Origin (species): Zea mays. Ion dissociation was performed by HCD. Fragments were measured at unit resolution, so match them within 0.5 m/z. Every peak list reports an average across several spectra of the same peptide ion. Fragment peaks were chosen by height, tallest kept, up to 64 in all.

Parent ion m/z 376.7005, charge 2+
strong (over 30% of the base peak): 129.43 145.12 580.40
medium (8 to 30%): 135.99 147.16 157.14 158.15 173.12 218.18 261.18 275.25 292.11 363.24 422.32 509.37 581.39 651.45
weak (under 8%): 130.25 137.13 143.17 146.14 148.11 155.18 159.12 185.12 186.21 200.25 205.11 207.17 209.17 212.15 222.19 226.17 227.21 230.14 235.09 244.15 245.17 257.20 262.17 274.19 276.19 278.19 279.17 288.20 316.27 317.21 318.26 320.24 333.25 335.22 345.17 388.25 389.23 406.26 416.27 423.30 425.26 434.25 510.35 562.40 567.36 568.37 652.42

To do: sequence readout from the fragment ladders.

Precursor (2+) at m/z 376.7005: neutral mass 751.386 Da.

With water plus a proton (19.018) as the starting point, the y ladder from the C-terminus reads:
y1 147.16: +128.14 = K/Q
y2 218.18: +71.02 = A
y3 275.25: +57.07 = G
y4 422.32: +147.07 = F
y5 509.37: +87.05 = S
y6 580.40: +71.03 = A
y7 651.45: +71.05 = A
From the last y ion to the whole peptide (MH+): 100.94 = T

From a start of one proton (1.007), the b ions read from the N-terminal end:
b2 173.12: +172.11 = perhaps A + T, or D + G (order unknown)
b3 244.15: +71.03 = A

The peptide that matches is TAASFGAK, with a calculated mass of 751.386 Da. Caveat: nothing in these steps tells K from Q.

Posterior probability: 0.99
What each peak is: y1 +K at 147.16, y2 +A at 218.18, y3 +G at 275.25, y4 +F at 422.32, y5 +S at 509.37, y6 +A at 580.40, y7 +A at 651.45, b2 +TA at 173.12, b3 +A at 244.15, y2-H2O at 200.25, y3-H2O at 257.20, y6-H2O at 562.40, b2-H2O at 155.18, b3-H2O at 226.17, a2 at 145.12, y4 isotope at 423.30, y5 isotope at 510.35, y6 isotope at 581.39, y7 isotope at 652.42